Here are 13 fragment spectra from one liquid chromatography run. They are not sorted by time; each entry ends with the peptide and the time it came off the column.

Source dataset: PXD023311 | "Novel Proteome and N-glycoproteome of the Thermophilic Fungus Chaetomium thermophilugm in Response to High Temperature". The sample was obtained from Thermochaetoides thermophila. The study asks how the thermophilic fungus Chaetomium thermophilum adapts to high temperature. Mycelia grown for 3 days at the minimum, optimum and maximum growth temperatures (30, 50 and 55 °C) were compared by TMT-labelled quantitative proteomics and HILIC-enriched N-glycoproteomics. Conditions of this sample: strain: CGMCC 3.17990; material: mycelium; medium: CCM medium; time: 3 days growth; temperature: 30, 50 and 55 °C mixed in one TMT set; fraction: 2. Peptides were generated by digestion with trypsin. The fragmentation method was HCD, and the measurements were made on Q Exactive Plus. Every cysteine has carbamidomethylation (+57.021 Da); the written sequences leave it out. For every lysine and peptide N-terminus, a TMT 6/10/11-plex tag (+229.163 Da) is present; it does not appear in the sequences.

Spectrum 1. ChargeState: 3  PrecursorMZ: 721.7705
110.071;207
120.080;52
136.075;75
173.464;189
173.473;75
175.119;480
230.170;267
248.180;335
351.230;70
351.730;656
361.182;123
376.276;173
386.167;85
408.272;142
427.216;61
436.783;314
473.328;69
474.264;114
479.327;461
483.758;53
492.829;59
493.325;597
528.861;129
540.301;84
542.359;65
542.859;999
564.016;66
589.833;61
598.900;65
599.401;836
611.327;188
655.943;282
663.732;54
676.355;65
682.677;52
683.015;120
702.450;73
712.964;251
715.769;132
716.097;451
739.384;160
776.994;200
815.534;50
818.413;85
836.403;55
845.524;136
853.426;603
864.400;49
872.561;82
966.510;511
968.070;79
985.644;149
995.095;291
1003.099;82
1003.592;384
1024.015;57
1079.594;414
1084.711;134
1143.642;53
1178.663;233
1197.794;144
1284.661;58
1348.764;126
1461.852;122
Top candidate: KDIGIVLINQHIADR - 0.99
Peaks accounted for: 175.119 y_1 | 361.182 y_3 | 474.264 y_4 | 611.327 y_5 | 739.384 y_6 | 853.426 y_7 | 427.216 y_7^2+ | 966.510 y_8 | 483.758 y_8^2+ | 1079.594 y_9 | 540.301 y_9^2+ | 1178.663 y_10 | 589.833 y_10^2+ | 1348.764 y_12 | 1461.852 y_13 | 702.450 b_2 | 351.730 b_2^2+ | 815.534 b_3 | 408.272 b_3^2+ | 872.561 b_4 | 436.783 b_4^2+ | 985.644 b_5 | 493.325 b_5^2+ | 1084.711 b_6 | 542.859 b_6^2+ | 1197.794 b_7 | 599.401 b_7^2+ | 655.943 b_8^2+ | 712.964 b_9^2+ | 776.994 b_10^2+ | 845.524 b_11^2+ | 995.095 b_14^2+ | 836.403 y_7-17 | 715.769 prec-18^3+ | 716.097 prec-17^3+ | 110.071 Imm-H | 230.170 intact tag
tR = 23.2 min

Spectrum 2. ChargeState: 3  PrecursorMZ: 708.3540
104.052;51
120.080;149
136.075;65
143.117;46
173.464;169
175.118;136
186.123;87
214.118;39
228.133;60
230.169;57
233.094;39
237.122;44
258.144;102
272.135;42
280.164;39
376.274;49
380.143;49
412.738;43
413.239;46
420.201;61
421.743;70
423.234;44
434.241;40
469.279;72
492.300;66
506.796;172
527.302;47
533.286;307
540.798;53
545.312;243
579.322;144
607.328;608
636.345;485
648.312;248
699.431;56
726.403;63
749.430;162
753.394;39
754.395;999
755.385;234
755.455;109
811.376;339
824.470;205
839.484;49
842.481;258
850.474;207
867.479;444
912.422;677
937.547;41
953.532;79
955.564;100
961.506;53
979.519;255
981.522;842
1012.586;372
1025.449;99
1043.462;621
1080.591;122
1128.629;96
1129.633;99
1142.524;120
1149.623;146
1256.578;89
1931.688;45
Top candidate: YVDFLNVMTYDLMNR - 0.99
Peaks accounted for: 175.118 y_1 | 420.201 y_3 | 533.286 y_4 | 648.312 y_5 | 811.376 y_6 | 912.422 y_7 | 1043.462 y_8 | 1142.524 y_9 | 1256.578 y_10 | 492.300 b_2 | 607.328 b_3 | 754.395 b_4 | 867.479 b_5 | 981.522 b_6 | 1080.591 b_7 | 272.135 y_2-17 | 1025.449 y_8-18 | 726.403 a_4 | 839.484 a_5 | 953.532 a_6 | 186.123 int(NV-28) | 214.118 int(NV) | 228.133 int(LN) | 233.094 int(MT) | 380.143 int(TYD) | 104.052 Imm-M | 120.080 Imm-F | 136.075 Imm-Y | 230.169 intact tag
tR = 37.0 min

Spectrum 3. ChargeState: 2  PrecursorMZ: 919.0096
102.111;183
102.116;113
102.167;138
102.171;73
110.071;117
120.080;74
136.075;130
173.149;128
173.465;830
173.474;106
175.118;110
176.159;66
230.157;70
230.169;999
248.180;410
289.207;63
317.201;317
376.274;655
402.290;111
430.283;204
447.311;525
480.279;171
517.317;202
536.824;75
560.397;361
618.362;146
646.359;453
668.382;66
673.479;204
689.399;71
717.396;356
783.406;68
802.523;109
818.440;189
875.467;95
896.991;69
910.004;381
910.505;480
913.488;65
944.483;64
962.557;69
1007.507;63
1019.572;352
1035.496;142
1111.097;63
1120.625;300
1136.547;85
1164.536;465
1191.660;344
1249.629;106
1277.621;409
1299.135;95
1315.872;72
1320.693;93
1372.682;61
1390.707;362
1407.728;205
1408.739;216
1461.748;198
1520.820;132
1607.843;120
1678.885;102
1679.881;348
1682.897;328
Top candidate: SLSEATGCEILAK - 0.99
Peaks accounted for: 376.274 y_1 | 447.311 y_2 | 560.397 y_3 | 673.479 y_4 | 802.523 y_5 | 962.557 y_6 | 1019.572 y_7 | 1120.625 y_8 | 1191.660 y_9 | 1320.693 y_10 | 1407.728 y_11 | 1520.820 y_12 | 317.201 b_1 | 430.283 b_2 | 517.317 b_3 | 646.359 b_4 | 717.396 b_5 | 818.440 b_6 | 875.467 b_7 | 1035.496 b_8 | 1164.536 b_9 | 1277.621 b_10 | 1390.707 b_11 | 1461.748 b_12 | 1372.682 b_11-18 | 289.207 a_1 | 402.290 a_2 | 618.362 a_4 | 689.399 a_5 | 1007.507 a_8 | 1136.547 a_9 | 1249.629 a_10 | 910.004 prec-18^2+ | 910.505 prec-17^2+ | 230.169 intact tag | 1408.739 y_11 M+1
tR = 23.2 min

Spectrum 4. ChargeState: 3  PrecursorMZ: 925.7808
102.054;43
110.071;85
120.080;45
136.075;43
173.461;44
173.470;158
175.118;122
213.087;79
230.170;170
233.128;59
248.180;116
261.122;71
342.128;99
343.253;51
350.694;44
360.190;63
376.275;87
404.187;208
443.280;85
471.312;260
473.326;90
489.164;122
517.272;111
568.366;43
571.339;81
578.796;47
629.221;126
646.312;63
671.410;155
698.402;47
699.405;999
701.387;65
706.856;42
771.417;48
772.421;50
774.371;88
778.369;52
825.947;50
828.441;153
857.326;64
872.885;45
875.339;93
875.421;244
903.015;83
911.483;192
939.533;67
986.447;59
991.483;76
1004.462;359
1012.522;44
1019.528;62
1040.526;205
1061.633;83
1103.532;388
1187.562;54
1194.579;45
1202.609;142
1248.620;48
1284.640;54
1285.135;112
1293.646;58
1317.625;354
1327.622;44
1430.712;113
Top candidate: LGAPMPDEM[Oxidation]GTIDVVETQEIGGDR - 0.99
Peaks accounted for: 175.118 y_1 | 404.187 y_4 | 517.272 y_5 | 646.312 y_6 | 774.371 y_7 | 875.421 y_8 | 1004.462 y_9 | 1103.532 y_10 | 1202.609 y_11 | 1317.625 y_12 | 1430.712 y_13 | 343.253 b_1 | 471.312 b_3 | 568.366 b_4 | 699.405 b_5 | 911.483 b_7 | 1040.526 b_8 | 1187.562 b_9 | 986.447 y_9-18 | 706.856 y_13-18^2+ | 1327.622 b_11-18 | 671.410 a_5 | 213.087 int(PD) | 342.128 int(PDE) | 489.164 int(PDEM[Oxidation]) | 102.054 Imm-E | 230.170 intact tag
tR = 27.1 min

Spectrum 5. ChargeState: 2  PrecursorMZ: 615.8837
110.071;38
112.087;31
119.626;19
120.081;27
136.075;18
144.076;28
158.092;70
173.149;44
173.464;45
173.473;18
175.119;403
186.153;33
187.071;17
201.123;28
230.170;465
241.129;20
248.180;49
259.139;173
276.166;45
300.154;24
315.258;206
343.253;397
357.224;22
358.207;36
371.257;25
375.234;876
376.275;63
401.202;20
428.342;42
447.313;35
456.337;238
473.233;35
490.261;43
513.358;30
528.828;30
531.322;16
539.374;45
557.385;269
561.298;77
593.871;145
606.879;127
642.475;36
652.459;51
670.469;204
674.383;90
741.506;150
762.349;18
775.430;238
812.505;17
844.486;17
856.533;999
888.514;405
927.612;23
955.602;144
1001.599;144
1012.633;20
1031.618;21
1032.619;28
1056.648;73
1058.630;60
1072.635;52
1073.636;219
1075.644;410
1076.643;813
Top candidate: LLTIADVTR - 0.99
Peaks accounted for: 175.119 y_1 | 276.166 y_2 | 375.234 y_3 | 490.261 y_4 | 561.298 y_5 | 674.383 y_6 | 775.430 y_7 | 888.514 y_8 | 343.253 b_1 | 456.337 b_2 | 557.385 b_3 | 670.469 b_4 | 741.506 b_5 | 856.533 b_6 | 955.602 b_7 | 1056.648 b_8 | 158.092 y_1-17 | 259.139 y_2-17 | 357.224 y_3-18 | 358.207 y_3-17 | 473.233 y_4-17 | 539.374 b_3-18 | 652.459 b_4-18 | 315.258 a_1 | 428.342 a_2 | 642.475 a_4 | 927.612 a_7 | 606.879 prec-18^2+ | 187.071 int(AD) | 201.123 int(VT) | 300.154 int(IAD) | 401.202 int(TIAD) | 112.087 Imm-R-17 | 230.170 intact tag
tR = 27.2 min

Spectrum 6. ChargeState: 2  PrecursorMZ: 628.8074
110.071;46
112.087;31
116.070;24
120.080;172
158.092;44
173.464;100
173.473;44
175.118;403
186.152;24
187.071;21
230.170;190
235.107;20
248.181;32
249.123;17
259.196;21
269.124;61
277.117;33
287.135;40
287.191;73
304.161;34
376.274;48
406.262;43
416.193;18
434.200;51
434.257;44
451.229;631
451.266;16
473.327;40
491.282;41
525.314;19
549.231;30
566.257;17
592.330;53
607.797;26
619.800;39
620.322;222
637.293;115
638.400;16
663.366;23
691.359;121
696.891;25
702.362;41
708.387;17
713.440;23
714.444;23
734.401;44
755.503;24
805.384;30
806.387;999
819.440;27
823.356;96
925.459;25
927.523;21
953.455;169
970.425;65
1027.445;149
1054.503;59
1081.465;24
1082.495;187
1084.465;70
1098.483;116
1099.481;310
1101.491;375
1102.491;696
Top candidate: GFGEADFER - 0.99
Peaks accounted for: 175.118 y_1 | 304.161 y_2 | 451.229 y_3 | 566.257 y_4 | 637.293 y_5 | 823.356 y_7 | 970.425 y_8 | 287.191 b_1 | 434.257 b_2 | 491.282 b_3 | 620.322 b_4 | 691.359 b_5 | 806.387 b_6 | 953.455 b_7 | 1082.495 b_8 | 158.092 y_1-17 | 287.135 y_2-17 | 434.200 y_3-17 | 549.231 y_4-17 | 259.196 a_1 | 406.262 a_2 | 592.330 a_4 | 663.366 a_5 | 925.459 a_7 | 1054.503 a_8 | 619.800 prec-18^2+ | 187.071 int(GE) | 249.123 int(FE-28) | 277.117 int(FE) | 112.087 Imm-R-17 | 120.080 Imm-F | 230.170 intact tag
tR = 19.6 min

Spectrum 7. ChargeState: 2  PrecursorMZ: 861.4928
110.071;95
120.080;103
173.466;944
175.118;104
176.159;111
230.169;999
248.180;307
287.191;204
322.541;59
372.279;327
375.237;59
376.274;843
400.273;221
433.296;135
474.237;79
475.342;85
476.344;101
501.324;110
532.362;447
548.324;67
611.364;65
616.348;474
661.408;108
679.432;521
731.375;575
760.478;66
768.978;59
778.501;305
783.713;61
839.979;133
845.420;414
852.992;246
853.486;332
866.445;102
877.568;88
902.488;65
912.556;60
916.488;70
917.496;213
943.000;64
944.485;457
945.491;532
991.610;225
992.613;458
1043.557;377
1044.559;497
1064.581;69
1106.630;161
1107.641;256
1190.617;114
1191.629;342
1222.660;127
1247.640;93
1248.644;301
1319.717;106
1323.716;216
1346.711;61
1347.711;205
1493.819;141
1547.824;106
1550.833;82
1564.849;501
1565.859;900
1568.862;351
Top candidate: GITDDNVVFGVK - 0.99
Peaks accounted for: 376.274 y_1 | 475.342 y_2 | 532.362 y_3 | 679.432 y_4 | 778.501 y_5 | 877.568 y_6 | 991.610 y_7 | 1106.630 y_8 | 287.191 b_1 | 400.273 b_2 | 501.324 b_3 | 616.348 b_4 | 731.375 b_5 | 845.420 b_6 | 944.485 b_7 | 1043.557 b_8 | 1190.617 b_9 | 1247.640 b_10 | 1346.711 b_11 | 372.279 a_2 | 916.488 a_7 | 120.080 Imm-F | 230.169 intact tag | 945.491 b_7 M+1
tR = 25.9 min

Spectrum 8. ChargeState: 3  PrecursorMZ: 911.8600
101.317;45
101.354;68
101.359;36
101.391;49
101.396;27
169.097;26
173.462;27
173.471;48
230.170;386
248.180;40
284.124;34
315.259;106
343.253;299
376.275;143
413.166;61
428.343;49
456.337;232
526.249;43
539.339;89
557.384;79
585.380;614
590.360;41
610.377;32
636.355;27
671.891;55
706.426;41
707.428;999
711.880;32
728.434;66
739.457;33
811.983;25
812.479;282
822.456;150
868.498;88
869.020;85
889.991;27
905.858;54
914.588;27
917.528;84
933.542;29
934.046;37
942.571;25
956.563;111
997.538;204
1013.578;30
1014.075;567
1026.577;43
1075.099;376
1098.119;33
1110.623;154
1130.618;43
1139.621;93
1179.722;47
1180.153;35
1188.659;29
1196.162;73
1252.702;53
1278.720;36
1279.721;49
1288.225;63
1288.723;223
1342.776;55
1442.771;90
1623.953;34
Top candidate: LIEPGEELPALYKDPAYK - 0.99
Peaks accounted for: 376.275 y_1 | 539.339 y_2 | 610.377 y_3 | 707.428 y_4 | 822.456 y_5 | 1179.722 y_6 | 590.360 y_6^2+ | 1342.776 y_7 | 671.891 y_7^2+ | 728.434 y_8^2+ | 1623.953 y_10 | 812.479 y_10^2+ | 869.020 y_11^2+ | 933.542 y_12^2+ | 1026.577 y_14^2+ | 1075.099 y_15^2+ | 1139.621 y_16^2+ | 1196.162 y_17^2+ | 343.253 b_1 | 456.337 b_2 | 585.380 b_3 | 739.457 b_5 | 868.498 b_6 | 997.538 b_7 | 1110.623 b_8 | 1278.720 b_10 | 956.563 b_13^2+ | 1014.075 b_14^2+ | 1098.119 b_16^2+ | 1130.618 y_16-18^2+ | 315.259 a_1 | 428.343 a_2 | 557.384 a_3 | 905.858 prec-18^3+ | 169.097 int(PA) | 284.124 int(EPG) | 413.166 int(EPGE) | 526.249 int(PGEEL) | 636.355 int(YKD) | 917.528 int(PALYKD) | 230.170 intact tag | 934.046 y_12^2+ M+1 | 1279.721 b_10 M+1
tR = 28.9 min

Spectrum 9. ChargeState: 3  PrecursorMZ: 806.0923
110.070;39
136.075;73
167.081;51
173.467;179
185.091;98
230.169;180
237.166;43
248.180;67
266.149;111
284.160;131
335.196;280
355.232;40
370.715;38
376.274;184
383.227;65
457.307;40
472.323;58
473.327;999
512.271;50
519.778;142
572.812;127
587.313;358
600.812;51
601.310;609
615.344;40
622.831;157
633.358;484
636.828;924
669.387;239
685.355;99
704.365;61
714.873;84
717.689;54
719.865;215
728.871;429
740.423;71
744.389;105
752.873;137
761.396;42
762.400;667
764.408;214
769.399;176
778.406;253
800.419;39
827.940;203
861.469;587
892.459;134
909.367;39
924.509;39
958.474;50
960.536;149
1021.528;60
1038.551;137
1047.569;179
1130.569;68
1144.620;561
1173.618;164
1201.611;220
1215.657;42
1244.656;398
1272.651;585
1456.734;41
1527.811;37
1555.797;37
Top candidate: ARPDAPSGGYAPSVVECPK - 0.99
Peaks accounted for: 376.274 y_1 | 473.327 y_2 | 237.166 y_2^2+ | 633.358 y_3 | 762.400 y_4 | 861.469 y_5 | 960.536 y_6 | 1047.569 y_7 | 1144.620 y_8 | 572.812 y_8^2+ | 1215.657 y_9 | 457.307 b_2 | 669.387 b_4 | 335.196 b_4^2+ | 740.423 b_5 | 370.715 b_5^2+ | 924.509 b_7 | 1038.551 b_9 | 519.778 b_9^2+ | 1201.611 b_10 | 601.310 b_10^2+ | 1272.651 b_11 | 636.828 b_11^2+ | 685.355 b_12^2+ | 1456.734 b_13 | 728.871 b_13^2+ | 1555.797 b_14 | 778.406 b_14^2+ | 827.940 b_15^2+ | 892.459 b_16^2+ | 615.344 y_3-18 | 744.389 y_4-18 | 1021.528 b_9-17 | 719.865 b_13-18^2+ | 769.399 b_14-18^2+ | 1173.618 a_10 | 1244.656 a_11 | 1527.811 a_14 | 800.419 prec-17^3+ | 167.081 int(PS-18) | 185.091 int(PS) | 266.149 int(PSV-18) | 284.160 int(PSV) | 383.227 int(PSVV) | 512.271 int(PSVVE) | 136.075 Imm-Y | 230.169 intact tag
tR = 15.4 min

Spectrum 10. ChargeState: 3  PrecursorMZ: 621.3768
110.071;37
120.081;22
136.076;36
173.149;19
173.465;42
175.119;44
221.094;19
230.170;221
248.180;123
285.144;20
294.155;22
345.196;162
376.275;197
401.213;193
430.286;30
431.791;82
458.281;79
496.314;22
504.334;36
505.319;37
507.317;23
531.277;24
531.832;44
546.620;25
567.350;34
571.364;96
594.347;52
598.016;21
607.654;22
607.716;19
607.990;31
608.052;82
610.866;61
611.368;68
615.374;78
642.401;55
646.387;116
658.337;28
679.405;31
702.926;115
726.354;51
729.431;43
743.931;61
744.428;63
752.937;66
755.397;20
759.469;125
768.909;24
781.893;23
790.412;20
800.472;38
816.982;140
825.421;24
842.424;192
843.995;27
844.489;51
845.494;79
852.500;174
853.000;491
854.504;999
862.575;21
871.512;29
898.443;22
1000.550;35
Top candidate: DLLASAAEKEK - 0.99
Peaks accounted for: 376.275 y_1 | 505.319 y_2 | 862.575 y_3 | 431.791 y_3^2+ | 496.314 y_4^2+ | 531.832 y_5^2+ | 567.350 y_6^2+ | 610.866 y_7^2+ | 646.387 y_8^2+ | 702.926 y_9^2+ | 759.469 y_10^2+ | 345.196 b_1 | 458.281 b_2 | 571.364 b_3 | 642.401 b_4 | 729.431 b_5 | 800.472 b_6 | 871.512 b_7 | 1000.550 b_8 | 679.405 b_9^2+ | 743.931 b_10^2+ | 430.286 a_2 | 615.374 prec-18^3+ | 230.170 intact tag | 611.368 y_7^2+ M+1 | 744.428 b_10^2+ M+1
tR = 20.0 min

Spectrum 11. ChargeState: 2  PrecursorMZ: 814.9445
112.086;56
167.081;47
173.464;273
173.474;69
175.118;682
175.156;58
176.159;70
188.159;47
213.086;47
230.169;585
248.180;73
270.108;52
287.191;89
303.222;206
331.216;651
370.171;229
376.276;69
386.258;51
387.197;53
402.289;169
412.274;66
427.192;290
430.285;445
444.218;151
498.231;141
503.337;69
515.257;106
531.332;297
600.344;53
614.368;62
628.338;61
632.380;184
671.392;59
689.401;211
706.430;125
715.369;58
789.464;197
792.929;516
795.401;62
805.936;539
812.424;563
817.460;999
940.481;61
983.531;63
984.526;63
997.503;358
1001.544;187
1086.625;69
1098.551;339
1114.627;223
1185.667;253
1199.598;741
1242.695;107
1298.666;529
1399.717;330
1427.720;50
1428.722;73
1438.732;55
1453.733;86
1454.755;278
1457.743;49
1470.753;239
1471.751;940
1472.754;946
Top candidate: TVTTGQPSLAGPDR - 0.99
Peaks accounted for: 175.118 y_1 | 387.197 y_3 | 444.218 y_4 | 515.257 y_5 | 628.338 y_6 | 715.369 y_7 | 812.424 y_8 | 940.481 y_9 | 997.503 y_10 | 1098.551 y_11 | 1199.598 y_12 | 1298.666 y_13 | 331.216 b_1 | 430.285 b_2 | 531.332 b_3 | 632.380 b_4 | 689.401 b_5 | 817.460 b_6 | 1001.544 b_8 | 1114.627 b_9 | 1185.667 b_10 | 1242.695 b_11 | 1454.755 b_13 | 370.171 y_3-17 | 427.192 y_4-17 | 498.231 y_5-17 | 795.401 y_8-17 | 412.274 b_2-18 | 614.368 b_4-18 | 671.392 b_5-18 | 983.531 b_8-18 | 984.526 b_8-17 | 303.222 a_1 | 402.289 a_2 | 503.337 a_3 | 789.464 a_6 | 1086.625 a_9 | 805.936 prec-18^2+ | 213.086 int(PD) | 270.108 int(GPD) | 112.086 Imm-R-17 | 230.169 intact tag
tR = 13.5 min

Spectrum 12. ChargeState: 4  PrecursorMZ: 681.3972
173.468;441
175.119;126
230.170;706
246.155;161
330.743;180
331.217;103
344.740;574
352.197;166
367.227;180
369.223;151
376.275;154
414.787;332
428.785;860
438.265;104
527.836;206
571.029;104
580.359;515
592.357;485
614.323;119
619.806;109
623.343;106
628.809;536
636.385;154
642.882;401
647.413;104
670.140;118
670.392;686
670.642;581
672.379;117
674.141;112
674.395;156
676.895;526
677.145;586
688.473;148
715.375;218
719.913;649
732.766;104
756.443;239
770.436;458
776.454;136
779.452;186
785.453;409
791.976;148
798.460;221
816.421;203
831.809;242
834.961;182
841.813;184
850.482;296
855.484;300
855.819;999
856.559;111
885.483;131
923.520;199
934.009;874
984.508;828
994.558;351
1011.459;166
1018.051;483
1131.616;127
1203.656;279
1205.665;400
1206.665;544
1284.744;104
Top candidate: TKPAPTETPKPATTSASPPR - 0.99
Peaks accounted for: 175.119 y_1 | 369.223 y_3 | 614.323 y_6 | 715.375 y_7 | 816.421 y_8 | 984.508 y_10 | 719.913 y_12^2+ | 770.436 y_13^2+ | 834.961 y_14^2+ | 885.483 y_15^2+ | 934.009 y_16^2+ | 1018.051 y_18^2+ | 331.217 b_1 | 688.473 b_2 | 344.740 b_2^2+ | 856.559 b_4 | 428.785 b_4^2+ | 527.836 b_6^2+ | 592.357 b_7^2+ | 1284.744 b_8 | 642.882 b_8^2+ | 580.359 b_10^3+ | 636.385 b_12^3+ | 732.766 b_15^3+ | 756.443 b_16^3+ | 785.453 b_17^3+ | 352.197 y_3-17 | 676.895 prec-18^4+ | 677.145 prec-17^4+ | 230.170 intact tag
tR = 10.2 min

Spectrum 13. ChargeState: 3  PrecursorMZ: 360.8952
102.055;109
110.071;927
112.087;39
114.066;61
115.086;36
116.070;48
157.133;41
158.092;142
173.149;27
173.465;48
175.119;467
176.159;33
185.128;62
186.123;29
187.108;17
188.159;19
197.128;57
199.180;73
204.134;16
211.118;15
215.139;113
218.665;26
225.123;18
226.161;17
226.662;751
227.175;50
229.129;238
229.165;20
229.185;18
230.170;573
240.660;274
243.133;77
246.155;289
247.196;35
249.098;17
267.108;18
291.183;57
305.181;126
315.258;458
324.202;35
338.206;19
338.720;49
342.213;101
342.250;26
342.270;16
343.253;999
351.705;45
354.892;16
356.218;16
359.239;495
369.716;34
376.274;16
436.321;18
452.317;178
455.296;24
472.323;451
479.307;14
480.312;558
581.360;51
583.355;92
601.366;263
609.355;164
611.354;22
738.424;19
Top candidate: LHELLAR - 0.99
Peaks accounted for: 175.119 y_1 | 246.155 y_2 | 359.239 y_3 | 472.323 y_4 | 601.366 y_5 | 738.424 y_6 | 369.716 y_6^2+ | 343.253 b_1 | 480.312 b_2 | 240.660 b_2^2+ | 609.355 b_3 | 305.181 b_3^2+ | 158.092 y_1-17 | 229.129 y_2-17 | 342.213 y_3-17 | 455.296 y_4-17 | 583.355 y_5-18 | 315.258 a_1 | 452.317 a_2 | 581.360 a_3 | 354.892 prec-18^3+ | 157.133 int(LA-28) | 185.128 int(LA) | 199.180 int(LL-28) | 215.139 int(EL-28) | 225.123 int(EL-18) | 227.175 int(LL) | 243.133 int(EL) | 249.098 int(HE-18) | 267.108 int(HE) | 338.206 int(ELL-18) | 356.218 int(ELL) | 102.055 Imm-E | 110.071 Imm-H | 112.087 Imm-R-17 | 230.170 intact tag
tR = 16.8 min